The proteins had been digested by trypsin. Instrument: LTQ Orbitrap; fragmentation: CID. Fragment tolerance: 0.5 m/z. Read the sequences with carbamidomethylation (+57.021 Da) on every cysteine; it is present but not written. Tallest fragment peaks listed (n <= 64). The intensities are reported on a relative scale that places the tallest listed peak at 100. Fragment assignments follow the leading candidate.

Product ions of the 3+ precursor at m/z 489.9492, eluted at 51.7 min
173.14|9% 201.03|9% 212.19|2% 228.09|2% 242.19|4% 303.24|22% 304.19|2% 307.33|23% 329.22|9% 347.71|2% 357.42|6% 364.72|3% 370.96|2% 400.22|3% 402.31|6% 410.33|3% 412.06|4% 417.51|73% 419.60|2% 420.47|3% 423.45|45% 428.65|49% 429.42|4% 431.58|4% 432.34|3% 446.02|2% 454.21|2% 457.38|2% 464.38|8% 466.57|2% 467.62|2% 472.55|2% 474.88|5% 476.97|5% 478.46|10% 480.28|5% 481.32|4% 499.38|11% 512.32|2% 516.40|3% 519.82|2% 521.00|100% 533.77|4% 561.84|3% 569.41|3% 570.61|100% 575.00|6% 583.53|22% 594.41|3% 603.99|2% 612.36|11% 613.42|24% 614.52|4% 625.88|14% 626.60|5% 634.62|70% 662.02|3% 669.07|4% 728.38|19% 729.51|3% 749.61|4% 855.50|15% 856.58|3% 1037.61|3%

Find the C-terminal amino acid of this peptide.
Arginine (R).

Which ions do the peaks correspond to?
| m/z | ion |
|---|---|
| 303.24 | y3 |
| 402.31 | y4 |
| 516.40 | y5 |
| 613.42 | y6 |
| 307.33 | y6^2 |
| 728.38 | y7 |
| 364.72 | y7^2 |
| 521.00 | y10^2 |
| 570.61 | y11^2 |
| 634.62 | y12^2 |
| 423.45 | y12^3 |
| 201.03 | b2 |
| 329.22 | b3 |
| 499.38 | b5 |
| 855.50 | b8 |
| 533.77 | b10^2 |
| 583.53 | b11^2 |
| 410.33 | b4-18 |
| 594.41 | b6-18 |
| 173.14 | a2 |
| 428.65 | b8^2 or y8^2 |
| 614.52 | y6 iso1 |
| 729.51 | y7 iso1 |

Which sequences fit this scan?
SLQVALKDPNVGAR
Assignment confidence: very high
Not ruled out: nothing close

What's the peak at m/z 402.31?
m/z 402.31 represents y4, namely the last 4 residues (VGAR), charge 1+.

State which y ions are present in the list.
y3, y4, y5, y6, y7, y10, y11 and y12.

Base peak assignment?
At m/z 570.61 the ion is y11^2, which denotes the last 11 residues (VALKDPNVGAR), charge 2+.

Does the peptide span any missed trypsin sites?
The missed-cleavage count is 1, with no cut after K7.